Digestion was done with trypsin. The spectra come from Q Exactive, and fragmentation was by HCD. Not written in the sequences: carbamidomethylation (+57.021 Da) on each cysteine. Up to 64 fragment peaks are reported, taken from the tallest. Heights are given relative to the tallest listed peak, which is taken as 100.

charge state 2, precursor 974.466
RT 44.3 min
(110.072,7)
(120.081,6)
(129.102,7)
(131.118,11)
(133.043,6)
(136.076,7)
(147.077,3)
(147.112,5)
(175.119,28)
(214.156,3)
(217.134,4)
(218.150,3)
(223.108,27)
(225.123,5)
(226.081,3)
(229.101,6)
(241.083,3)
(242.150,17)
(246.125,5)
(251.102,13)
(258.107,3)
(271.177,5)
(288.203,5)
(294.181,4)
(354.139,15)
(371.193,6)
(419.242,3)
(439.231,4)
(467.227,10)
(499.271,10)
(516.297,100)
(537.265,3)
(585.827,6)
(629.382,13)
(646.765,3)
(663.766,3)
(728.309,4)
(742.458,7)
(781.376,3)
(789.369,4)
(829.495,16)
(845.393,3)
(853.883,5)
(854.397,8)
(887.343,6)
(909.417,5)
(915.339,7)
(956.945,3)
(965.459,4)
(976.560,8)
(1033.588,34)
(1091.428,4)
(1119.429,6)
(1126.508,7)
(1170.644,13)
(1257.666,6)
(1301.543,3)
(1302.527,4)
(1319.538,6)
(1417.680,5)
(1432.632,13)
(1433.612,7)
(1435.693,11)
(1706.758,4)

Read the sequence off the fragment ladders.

The precursor, m/z 974.466 with charge state 2+, has neutral mass 1946.917 Da.

y series from the C-terminal end, starting value H2O + H+ (19.018):
y1 175.119: +156.101 = R
y2 288.203: +113.084 = L/I
y3 419.242: +131.039 = M
y4 516.297: +97.055 = P
y5 629.382: +113.085 = L/I
y6 742.458: +113.076 = L/I
y7 829.495: +87.037 = S
y8 976.560: +147.065 = F
y9 1033.588: +57.028 = G
y10 1170.644: +137.056 = H
y11 1257.666: +87.022 = S
y12 1417.680: +160.014 = C(+57.02)
y14 1706.758: +289.078 = maybe C(+57.02) + E; order not shown
Subtracting the last y ion from MH+: 241.17 = maybe K + L/I; order not shown

b fragments, read from the N-terminus, starting with one proton (1.007):
b2 242.150: +241.143 = maybe L/I + Q; order not shown
b3 371.193: +129.043 = E
b ion 915.339: +544.146 = a gap (residues unknown)
b ion 1119.429: +204.090 = maybe F + G; order not shown
b ion 1319.538: +200.109 = maybe L/I + S, or T + V; order not shown
b ion 1432.632: +113.094 = L/I

b 371.193 plus y 1417.680 differs from the neutral mass plus two protons by 160.06 = C(+57.02)

From these steps alone: [241.143]ECCSHGFSLLPMLR. Mass does not tell L from I, so L stands for either.

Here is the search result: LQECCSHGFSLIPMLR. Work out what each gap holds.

LQ weighs 241.143, for the gap of 241.143.
The peptide's calculated mass is 1946.916 Da.

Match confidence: very strong
Assigned peaks: 175.119 (y1) | 288.203 (y2) | 419.242 (y3) | 516.297 (y4) | 629.382 (y5) | 742.458 (y6) | 829.495 (y7) | 976.560 (y8) | 1033.588 (y9) | 1170.644 (y10) | 585.827 (y10(2+)) | 1257.666 (y11) | 1417.680 (y12) | 789.369 (y13(2+)) | 1706.758 (y14) | 853.883 (y14(2+)) | 242.150 (b2) | 371.193 (b3) | 915.339 (b7) | 1119.429 (b9) | 1319.538 (b11) | 1432.632 (b12) | 271.177 (y2-NH3) | 499.271 (y4-NH3) | 845.393 (y14-NH3(2+)) | 909.417 (y15-NH3(2+)) | 225.123 (b2-NH3) | 1301.543 (b11-H2O) | 1302.527 (b11-NH3) | 214.156 (a2) | 887.343 (a7) | 965.459 (precursor-H2O(2+)) | 229.101 (PM internal) | 258.107 (QE internal) | 110.072 (H immonium) | 120.081 (F immonium) | 133.043 (C(cam) immonium)